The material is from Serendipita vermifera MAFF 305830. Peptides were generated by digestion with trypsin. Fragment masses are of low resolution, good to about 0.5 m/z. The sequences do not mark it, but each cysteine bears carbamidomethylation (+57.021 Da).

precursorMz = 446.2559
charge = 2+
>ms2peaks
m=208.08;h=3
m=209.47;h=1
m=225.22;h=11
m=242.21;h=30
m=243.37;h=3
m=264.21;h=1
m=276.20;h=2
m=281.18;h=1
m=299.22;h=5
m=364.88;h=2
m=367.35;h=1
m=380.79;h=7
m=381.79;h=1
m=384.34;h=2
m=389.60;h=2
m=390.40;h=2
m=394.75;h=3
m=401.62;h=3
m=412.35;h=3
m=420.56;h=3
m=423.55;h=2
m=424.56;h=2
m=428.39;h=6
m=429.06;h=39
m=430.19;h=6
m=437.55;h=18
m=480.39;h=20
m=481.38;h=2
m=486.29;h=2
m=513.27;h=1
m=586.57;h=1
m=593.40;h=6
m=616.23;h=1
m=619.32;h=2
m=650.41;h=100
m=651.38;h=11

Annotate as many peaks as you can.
[(480.39, "y4"), (593.40, "y5 +L"), (650.41, "y6 +G"), (242.21, "b2 +LQ"), (299.22, "b3 +G"), (412.35, "b4 +L"), (380.79, "y7-18^2"), (225.22, "b2-17"), (437.55, "prec-18^2"), (481.38, "y4 M+1"), (651.38, "y6 M+1")]

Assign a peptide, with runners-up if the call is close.
LQGLGFTR [secure, 99%]

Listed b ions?
b2, b3 and b4.